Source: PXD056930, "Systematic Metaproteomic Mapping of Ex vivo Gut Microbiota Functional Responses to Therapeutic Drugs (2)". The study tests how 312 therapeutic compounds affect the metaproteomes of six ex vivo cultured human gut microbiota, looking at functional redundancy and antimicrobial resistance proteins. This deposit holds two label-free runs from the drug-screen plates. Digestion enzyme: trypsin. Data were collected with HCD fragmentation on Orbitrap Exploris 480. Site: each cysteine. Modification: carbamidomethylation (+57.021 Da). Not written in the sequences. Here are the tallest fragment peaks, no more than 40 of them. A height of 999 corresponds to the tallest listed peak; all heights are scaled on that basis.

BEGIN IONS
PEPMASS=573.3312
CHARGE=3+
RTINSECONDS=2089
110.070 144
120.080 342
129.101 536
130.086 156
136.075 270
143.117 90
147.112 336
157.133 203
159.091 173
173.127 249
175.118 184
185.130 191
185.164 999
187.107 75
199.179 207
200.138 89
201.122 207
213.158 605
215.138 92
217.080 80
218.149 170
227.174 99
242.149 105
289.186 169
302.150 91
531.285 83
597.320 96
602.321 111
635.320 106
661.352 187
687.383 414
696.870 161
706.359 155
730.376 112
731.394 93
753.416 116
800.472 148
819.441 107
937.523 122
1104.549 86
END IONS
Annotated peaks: 147.11: y1, 218.15: y2, 289.19: y3, 687.38: y7, 800.47: y8, 937.52: y9, 597.32: y13²⁺, 661.35: y15²⁺, 696.87: y16²⁺, 753.42: y17²⁺, 213.16: b2, 129.10: y1-H2O, 130.09: y1-NH3, 200.14: y2-H2O, 201.12: y2-NH3, 185.16: a2, 199.18: internal II-CO, 227.17: internal II, 242.15: internal IAG, 302.15: internal GMI, 110.07: imm H
Possible identities:
1) VIIAGAGGAAHLPGMIAAK (prob. 0.99)
Modifications: none
Chemical formula: C77H132N22O20S
Error: +0.5 ppm
Explained intensity: 65%
Backbone bonds with an ion: 10 of 18
Observed mass: 1716.972 Da